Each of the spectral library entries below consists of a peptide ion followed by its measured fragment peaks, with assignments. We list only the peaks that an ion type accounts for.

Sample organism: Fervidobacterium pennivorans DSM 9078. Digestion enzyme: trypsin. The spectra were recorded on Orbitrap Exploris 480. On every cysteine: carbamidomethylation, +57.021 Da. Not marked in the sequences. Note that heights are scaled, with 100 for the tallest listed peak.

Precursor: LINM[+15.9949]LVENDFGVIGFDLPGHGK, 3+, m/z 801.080
120.081 77 Imm-F
129.102 21 y1-H2O
143.118 10 IG-CO internal
147.112 7 y1
171.113 10 IG internal
183.149 28 LP-CO internal
185.165 11 LV-CO internal
199.180 35 a2
201.123 10 VE-CO internal
204.134 6 y2
211.144 17 LP internal
213.159 7 LV internal
227.176 11 b2
228.134 5 IN internal
229.118 6 VE internal
261.127 5 M[+15.9949]L internal
262.085 22 NM[+15.9949] internal
292.141 7 PGH internal
320.124 7 DFG internal
341.111 7 END-H2O internal
341.221 10 b3
359.121 10 END internal
360.195 6 M[+15.9949]LV internal
375.168 18 INM[+15.9949] internal
464.239 6 y9^2
474.239 10 NM[+15.9949]LV internal
488.255 18 b4
495.268 90 y5
520.778 7 y10^2
570.305 5 y11^2
573.344 7 a5
601.334 9 b5
608.351 30 y6
683.380 5 b6-NH3
700.414 14 b6
723.374 23 y7
829.446 5 b7
870.453 19 y8
909.461 10 y9-H2O
927.469 100 y9
943.488 7 b8
1040.550 57 y10
1058.524 18 b9
1196.626 18 y12
1198.611 8 b11-CH4SO
1245.577 8 b11-NH3
1262.613 12 b11
1343.706 8 y13
1361.693 14 b12
Assignment confidence: near certain, 99%

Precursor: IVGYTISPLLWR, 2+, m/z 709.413
136.075 16 Imm-Y
175.119 9 y1
183.149 2 PL-CO internal
185.092 2 SP internal
185.165 66 a2
187.143 4 TI-CO internal
193.097 7 GY-CO internal
197.128 2 TI-H2O internal
199.180 5 LL-CO internal
211.143 2 PL internal
213.159 29 b2
214.160 1 b2 iso1
215.139 3 TI internal
221.091 4 GY internal
227.175 3 LL internal
237.123 1 YT-CO internal
247.106 1 YT-H2O internal
265.118 2 YT internal
270.181 21 b3
298.175 2 ISP internal
304.129 7 GYT-H2O internal
320.160 2 VGY internal
322.139 6 GYT internal
324.229 1 PLL internal
344.171 1 y2-NH3
361.196 3 y2
421.207 2 VGYT internal
435.223 1 GYTI internal
474.281 2 y3
484.292 2 y8-H2O^2
506.294 1 a5
516.277 3 b5-H2O
534.288 1 b5
594.333 1 y10-H2O^2
643.869 1 y11-H2O^2
667.393 3 y5-NH3
684.418 24 y5
716.391 4 b7-H2O
754.429 3 y6-NH3
771.450 49 y6
884.533 35 y7
967.575 1 y8-H2O
985.581 56 y8
1148.642 11 y9
1187.652 6 y10-H2O
1205.666 100 y10
1304.736 7 y11
Assignment confidence: near certain, 99%

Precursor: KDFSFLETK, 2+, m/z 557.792
120.081 59 Imm-F
129.102 100 y1-H2O
130.086 18 y1-NH3
147.113 29 y1
226.118 22 b2-H2O
227.100 8 b2-NH3
230.150 8 y2-H2O
244.130 12 b2
248.160 38 y2
326.172 7 LET-H2O internal
332.123 5 DFS-H2O internal
344.182 4 LET internal
350.136 5 DFS internal
377.202 8 y3
391.195 5 b3
477.237 3 SFLE internal
490.288 8 y4
497.201 4 DFSF internal
548.790 4 parent-H2O^2
549.278 7 parent-NH3^2
619.346 4 y5-H2O
625.298 5 b5
637.357 7 y5
724.386 14 y6
738.384 5 b6
853.444 3 y7-H2O
867.420 6 b7
871.454 24 y7
968.480 8 b8
969.455 8 y8-NH3
986.484 39 y8
Assignment confidence: near certain, 99%

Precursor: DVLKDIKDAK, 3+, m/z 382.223
129.102 100 y1-H2O
130.086 9 y1-NH3
147.112 16 y1
187.107 67 a2
200.139 3 y2-H2O
201.124 3 y2-NH3
215.102 14 b2
216.133 1 KD-CO internal
218.149 27 y2
242.184 10 LK internal
244.128 6 KD internal
279.167 1 y5-NH3^2
287.680 17 y5^2
315.167 3 y3-H2O
333.176 15 y3
357.211 13 LKD internal
400.238 2 y7-H2O^2
400.731 3 y7-NH3^2
409.241 7 y7^2
443.257 3 y4-H2O
456.281 3 b4
461.270 16 y4
464.261 1 b8^2
465.781 10 y8^2
472.239 5 DIKD internal
553.295 2 b5-H2O
571.306 12 b5
574.354 4 y5
671.372 3 y6-H2O
689.380 18 y6
817.473 3 y7
Assignment confidence: near certain, 99%